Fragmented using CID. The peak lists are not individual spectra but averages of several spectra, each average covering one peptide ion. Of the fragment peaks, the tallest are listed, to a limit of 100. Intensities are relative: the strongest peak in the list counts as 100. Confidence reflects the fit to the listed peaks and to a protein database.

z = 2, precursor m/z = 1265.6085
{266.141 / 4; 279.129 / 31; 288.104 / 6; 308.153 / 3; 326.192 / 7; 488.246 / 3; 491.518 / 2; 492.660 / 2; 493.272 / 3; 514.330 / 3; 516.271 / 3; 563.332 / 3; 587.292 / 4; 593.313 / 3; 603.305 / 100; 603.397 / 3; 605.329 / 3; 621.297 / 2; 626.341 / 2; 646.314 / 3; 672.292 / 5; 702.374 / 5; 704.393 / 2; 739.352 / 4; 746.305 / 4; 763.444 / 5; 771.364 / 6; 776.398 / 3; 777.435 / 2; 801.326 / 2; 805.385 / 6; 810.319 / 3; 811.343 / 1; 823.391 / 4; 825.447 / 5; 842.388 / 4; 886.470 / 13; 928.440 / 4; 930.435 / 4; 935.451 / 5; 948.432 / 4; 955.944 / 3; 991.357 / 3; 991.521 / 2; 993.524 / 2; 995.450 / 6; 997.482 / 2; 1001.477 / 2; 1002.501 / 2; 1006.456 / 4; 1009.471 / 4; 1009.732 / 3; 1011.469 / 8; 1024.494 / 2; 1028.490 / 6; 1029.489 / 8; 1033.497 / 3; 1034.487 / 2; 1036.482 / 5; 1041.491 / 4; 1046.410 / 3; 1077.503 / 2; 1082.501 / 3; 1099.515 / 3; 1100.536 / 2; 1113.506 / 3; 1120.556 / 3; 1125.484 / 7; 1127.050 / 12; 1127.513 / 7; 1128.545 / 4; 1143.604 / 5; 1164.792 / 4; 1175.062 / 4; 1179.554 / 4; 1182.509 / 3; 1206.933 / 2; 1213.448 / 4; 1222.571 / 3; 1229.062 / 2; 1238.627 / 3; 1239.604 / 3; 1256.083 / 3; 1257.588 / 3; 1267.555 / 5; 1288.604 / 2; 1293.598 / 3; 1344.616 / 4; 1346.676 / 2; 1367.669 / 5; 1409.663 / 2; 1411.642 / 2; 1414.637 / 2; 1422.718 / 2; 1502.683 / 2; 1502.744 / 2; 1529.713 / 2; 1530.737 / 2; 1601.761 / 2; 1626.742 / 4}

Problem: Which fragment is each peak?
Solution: 279.129 y_2 +PY, 603.305 y_5 +PQV, 702.374 y_6 +V, 886.470 y_8 +PS, 1001.477 y_9 +D, 1502.683 y_15, 1601.761 y_16 +V, 771.364 b_7, 842.388 b_8 +A, 1028.490 b_10 +SV, 1099.515 b_11 +A, 1257.588 b_13 +SA, 1344.616 b_14 +S, 1529.713 b_16 +GQ, 488.246 y_4-H2O, 1414.637 y_14-NH3, 1011.469 b_10-NH3, 1082.501 b_11-NH3, 1239.604 b_13-H2O, 1626.742 b_17-H2O, 266.141 int. APP, 1029.489 b_10 M+1, 1100.536 b_11 M+1, 1530.737 b_16 M+1

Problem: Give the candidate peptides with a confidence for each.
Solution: YAPPDNLASVASASGQDPSVPQVPY
Assignment confidence: firm

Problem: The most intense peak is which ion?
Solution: The ion at m/z 603.305 is y_5, corresponding to the last 5 residues (PQVPY), charge 1+.

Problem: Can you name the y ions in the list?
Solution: y2, y5, y6, y8, y9, y15 and y16.

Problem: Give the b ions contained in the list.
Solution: b7, b8, b10, b11, b13, b14 and b16.